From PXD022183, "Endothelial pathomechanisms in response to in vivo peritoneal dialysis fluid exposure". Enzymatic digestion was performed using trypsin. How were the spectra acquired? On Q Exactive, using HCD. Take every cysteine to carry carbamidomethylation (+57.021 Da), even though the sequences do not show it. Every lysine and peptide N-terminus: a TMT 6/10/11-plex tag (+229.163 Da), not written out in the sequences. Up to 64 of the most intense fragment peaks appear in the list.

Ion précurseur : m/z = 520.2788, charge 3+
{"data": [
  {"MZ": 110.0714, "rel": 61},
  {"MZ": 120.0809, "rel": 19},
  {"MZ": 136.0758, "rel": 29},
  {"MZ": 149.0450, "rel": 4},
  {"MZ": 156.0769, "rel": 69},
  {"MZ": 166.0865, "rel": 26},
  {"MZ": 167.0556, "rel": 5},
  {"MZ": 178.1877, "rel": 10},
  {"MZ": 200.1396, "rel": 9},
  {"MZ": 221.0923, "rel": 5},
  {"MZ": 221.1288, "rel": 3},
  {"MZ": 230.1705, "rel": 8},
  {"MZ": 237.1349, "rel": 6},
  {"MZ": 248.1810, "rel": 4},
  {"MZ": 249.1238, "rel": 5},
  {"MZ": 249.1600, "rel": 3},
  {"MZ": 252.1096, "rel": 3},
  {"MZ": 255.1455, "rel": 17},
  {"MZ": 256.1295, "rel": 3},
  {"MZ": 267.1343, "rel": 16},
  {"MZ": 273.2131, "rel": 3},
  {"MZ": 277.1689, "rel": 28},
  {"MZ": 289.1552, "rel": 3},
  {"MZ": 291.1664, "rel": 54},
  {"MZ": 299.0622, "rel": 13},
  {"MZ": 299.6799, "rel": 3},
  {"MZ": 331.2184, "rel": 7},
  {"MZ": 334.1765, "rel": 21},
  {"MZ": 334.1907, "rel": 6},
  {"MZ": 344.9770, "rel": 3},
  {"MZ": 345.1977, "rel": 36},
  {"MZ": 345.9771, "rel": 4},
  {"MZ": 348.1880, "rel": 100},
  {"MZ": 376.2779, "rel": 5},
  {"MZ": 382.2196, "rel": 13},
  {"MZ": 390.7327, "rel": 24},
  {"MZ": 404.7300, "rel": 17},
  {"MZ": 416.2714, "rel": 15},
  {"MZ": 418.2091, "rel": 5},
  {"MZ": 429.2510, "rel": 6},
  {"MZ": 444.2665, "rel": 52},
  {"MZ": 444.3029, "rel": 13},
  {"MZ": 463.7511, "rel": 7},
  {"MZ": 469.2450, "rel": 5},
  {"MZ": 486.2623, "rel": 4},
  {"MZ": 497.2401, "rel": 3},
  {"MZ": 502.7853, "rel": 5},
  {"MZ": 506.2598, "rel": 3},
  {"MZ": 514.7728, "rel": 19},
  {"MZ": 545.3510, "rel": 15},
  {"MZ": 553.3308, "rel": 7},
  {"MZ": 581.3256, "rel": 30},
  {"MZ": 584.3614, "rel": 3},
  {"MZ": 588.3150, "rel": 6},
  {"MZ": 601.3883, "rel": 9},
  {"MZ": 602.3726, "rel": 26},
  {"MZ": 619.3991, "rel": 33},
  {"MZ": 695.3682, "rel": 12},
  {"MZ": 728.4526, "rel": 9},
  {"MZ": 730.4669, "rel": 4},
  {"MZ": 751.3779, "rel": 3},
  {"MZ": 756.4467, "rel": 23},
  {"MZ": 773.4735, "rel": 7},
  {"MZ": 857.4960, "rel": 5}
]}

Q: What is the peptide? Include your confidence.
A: DVHNIYGLYVH
Reliability: 0.99

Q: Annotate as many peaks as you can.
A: 348.1880 = b4^2+, 156.0769 = y1, 110.0714 = immonium H, 291.1664 = b3^2+, 444.2665 = b2, 345.1977 = b1, 581.3256 = b3, 136.0758 = immonium Y, 334.1765 = internal-IYG, 514.7728 = b7^2+, 404.7300 = b5^2+, 255.1455 = y2, 416.2714 = a2, 695.3682 = b4, 230.1705 = whole tag, 553.3308 = a3, 237.1349 = y2-H2O, 588.3150 = y5, 418.2091 = y3, 221.0923 = internal-YG, 486.2623 = b6^2+, 506.2598 = b7-NH3^2+, 751.3779 = y6, 497.2401 = internal-YGLY, 252.1096 = internal-HN

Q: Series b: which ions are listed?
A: b1, b2, b3, b4, b5, b6 and b7.

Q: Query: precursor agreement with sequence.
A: Theoretical m/z 520.2787; mass error +0.2 ppm.

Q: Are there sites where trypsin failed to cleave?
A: There are none.